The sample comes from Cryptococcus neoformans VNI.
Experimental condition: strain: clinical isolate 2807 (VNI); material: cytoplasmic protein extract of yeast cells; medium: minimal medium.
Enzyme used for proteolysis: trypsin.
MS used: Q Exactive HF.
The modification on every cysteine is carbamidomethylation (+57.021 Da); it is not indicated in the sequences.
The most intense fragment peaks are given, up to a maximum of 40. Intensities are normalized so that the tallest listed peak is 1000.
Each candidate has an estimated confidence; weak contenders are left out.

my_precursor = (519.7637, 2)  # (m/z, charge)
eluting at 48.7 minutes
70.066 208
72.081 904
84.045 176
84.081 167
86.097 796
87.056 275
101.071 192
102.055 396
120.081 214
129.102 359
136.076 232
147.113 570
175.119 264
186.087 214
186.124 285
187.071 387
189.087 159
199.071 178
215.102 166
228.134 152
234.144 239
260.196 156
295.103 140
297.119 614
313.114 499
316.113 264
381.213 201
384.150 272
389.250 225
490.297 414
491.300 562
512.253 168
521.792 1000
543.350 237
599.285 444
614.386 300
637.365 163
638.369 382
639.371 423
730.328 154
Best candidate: ESNAFTTLR
Reliability: secure
Modified residues: none; Elemental formula: C44H71N13O16; Bonds covered: 4 of 8; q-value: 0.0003; From protein: Large subunit ribosomal protein L13e (CNAG_06095, J9W2G5)
Peak labels: y1+ +R = 175.12, y3+ +TL = 389.25, y4+ +T = 490.30, y5+ +F = 637.37, b2-H2O+ = 199.07, b3-H2O+ = 313.11, b4-H2O+ = 384.15, a1+ = 102.06, a2+ = 189.09, immonium E-H2O = 84.05, immonium L/I = 86.10, immonium N = 87.06, immonium F = 120.08